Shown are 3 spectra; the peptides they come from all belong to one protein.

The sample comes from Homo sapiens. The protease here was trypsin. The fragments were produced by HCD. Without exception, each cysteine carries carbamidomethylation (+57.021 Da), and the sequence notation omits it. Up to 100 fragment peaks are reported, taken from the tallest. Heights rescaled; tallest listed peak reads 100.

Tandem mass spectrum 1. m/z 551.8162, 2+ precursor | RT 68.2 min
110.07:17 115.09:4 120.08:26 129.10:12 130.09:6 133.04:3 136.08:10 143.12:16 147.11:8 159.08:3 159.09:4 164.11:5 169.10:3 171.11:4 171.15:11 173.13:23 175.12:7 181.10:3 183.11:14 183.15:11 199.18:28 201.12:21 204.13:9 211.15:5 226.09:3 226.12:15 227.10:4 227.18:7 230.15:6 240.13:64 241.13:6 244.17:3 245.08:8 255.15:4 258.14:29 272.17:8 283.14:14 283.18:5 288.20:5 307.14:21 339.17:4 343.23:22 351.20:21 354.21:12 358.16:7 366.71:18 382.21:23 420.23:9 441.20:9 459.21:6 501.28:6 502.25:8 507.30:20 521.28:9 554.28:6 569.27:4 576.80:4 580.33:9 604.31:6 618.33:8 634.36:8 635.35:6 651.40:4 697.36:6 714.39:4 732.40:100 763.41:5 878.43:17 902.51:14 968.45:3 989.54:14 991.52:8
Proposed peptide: LSGLPQGVFGK (0.99)
Peak annotations:
| m/z | ion |
|---|---|
| 120.08 | immonium F |
| 129.10 | y1-H2O |
| 130.09 | y1-NH3 |
| 143.12 | int(GL-CO) |
| 147.11 | y1 |
| 171.11 | int(GL) |
| 173.13 | a2 |
| 183.11 | b2-H2O |
| 183.15 | int(LP-CO) |
| 201.12 | b2 |
| 204.13 | y2 |
| 211.15 | int(LP) |
| 226.12 | int(PQ) |
| 230.15 | a3 |
| 240.13 | b3-H2O |
| 258.14 | b3 |
| 283.14 | int(PQG) |
| 351.20 | y3 |
| 366.71 | y7++ |
| 382.21 | int(PQGV) |
| 507.30 | y5 |
| 618.33 | y6-NH3 |
| 635.35 | y6 |
| 732.40 | y7 |
| 902.51 | y9 |
| 989.54 | y10 |

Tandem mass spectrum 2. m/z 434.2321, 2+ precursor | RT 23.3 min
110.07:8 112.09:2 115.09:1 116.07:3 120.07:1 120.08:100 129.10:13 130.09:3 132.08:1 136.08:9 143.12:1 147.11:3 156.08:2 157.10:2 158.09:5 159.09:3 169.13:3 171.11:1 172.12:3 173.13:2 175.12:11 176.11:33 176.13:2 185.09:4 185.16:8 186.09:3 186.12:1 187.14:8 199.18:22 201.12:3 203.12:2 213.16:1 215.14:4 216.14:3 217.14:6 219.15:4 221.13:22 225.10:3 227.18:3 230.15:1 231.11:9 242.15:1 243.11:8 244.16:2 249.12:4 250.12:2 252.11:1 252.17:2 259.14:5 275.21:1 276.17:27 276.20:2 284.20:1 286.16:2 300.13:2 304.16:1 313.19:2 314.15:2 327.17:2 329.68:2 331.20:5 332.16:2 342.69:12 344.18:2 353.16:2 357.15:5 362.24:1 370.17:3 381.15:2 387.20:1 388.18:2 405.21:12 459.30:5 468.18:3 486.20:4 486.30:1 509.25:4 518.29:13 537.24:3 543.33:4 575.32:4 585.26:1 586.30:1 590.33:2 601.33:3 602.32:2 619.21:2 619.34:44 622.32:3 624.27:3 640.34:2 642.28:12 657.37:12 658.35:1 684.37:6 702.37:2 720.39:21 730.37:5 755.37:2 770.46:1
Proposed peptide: FTTLETR (0.99)
Peak annotations:
| m/z | ion |
|---|---|
| 112.09 | immonium R-NH3 |
| 120.08 | immonium F |
| 158.09 | y1-NH3 |
| 175.12 | y1 |
| 187.14 | int(TL-CO) |
| 215.14 | int(TL) |
| 221.13 | a2 |
| 231.11 | b2-H2O |
| 249.12 | b2 |
| 259.14 | y2-NH3 |
| 276.17 | y2 |
| 332.16 | b3-H2O |
| 344.18 | int(TLE) |
| 387.20 | y3-H2O |
| 388.18 | y3-NH3 |
| 405.21 | y3 |
| 518.29 | y4 |
| 601.33 | y5-H2O |
| 602.32 | y5-NH3 |
| 619.34 | y5 |
| 702.37 | y6-H2O |
| 720.39 | y6 |

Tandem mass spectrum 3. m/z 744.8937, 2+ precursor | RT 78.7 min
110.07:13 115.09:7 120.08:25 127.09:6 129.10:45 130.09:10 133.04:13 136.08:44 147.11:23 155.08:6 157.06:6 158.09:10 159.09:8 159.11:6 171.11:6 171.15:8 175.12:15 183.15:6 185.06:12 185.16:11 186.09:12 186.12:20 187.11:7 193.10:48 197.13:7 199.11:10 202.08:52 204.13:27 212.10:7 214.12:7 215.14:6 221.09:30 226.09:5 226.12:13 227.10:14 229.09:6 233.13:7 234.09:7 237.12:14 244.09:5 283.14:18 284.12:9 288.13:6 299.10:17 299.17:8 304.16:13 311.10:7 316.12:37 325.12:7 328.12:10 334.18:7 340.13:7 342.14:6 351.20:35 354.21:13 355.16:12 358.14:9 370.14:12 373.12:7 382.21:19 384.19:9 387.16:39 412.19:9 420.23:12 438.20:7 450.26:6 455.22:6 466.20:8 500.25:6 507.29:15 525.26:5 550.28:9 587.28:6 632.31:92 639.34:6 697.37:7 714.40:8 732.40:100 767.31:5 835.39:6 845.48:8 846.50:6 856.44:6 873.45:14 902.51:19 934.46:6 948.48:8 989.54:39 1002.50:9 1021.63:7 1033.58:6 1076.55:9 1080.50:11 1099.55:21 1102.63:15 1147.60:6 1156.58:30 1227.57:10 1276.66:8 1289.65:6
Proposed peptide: SNNALSGLPQGVFGK (0.99)
Peak annotations:
| m/z | ion |
|---|---|
| 120.08 | immonium F |
| 129.10 | y1-H2O |
| 130.09 | y1-NH3 |
| 147.11 | y1 |
| 185.06 | b2-NH3 |
| 186.12 | y2-H2O |
| 187.11 | y2-NH3 |
| 202.08 | b2 |
| 204.13 | y2 |
| 283.14 | int(PQG) |
| 288.13 | a3 |
| 299.10 | b3-NH3 |
| 299.17 | int(NAL) |
| 304.16 | int(GVF) |
| 316.12 | b3 |
| 334.18 | y3-NH3 |
| 351.20 | y3 |
| 370.14 | b4-NH3 |
| 382.21 | int(PQGV) |
| 387.16 | b4 |
| 450.26 | y4 |
| 500.25 | b5 |
| 507.29 | y5 |
| 587.28 | b6 |
| 732.40 | y7 |
| 845.48 | y8 |
| 902.51 | y9 |
| 989.54 | y10 |
| 1102.63 | y11 |

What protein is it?
Carboxypeptidase N subunit 2 (CPN2, P22792).

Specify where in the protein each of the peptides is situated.
FTTLETR (61-67), SNNALSGLPQGVFGK (201-215), LSGLPQGVFGK (205-215).

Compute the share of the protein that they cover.
Of the 545 residues in the protein, the peptides cover 22, or 4%.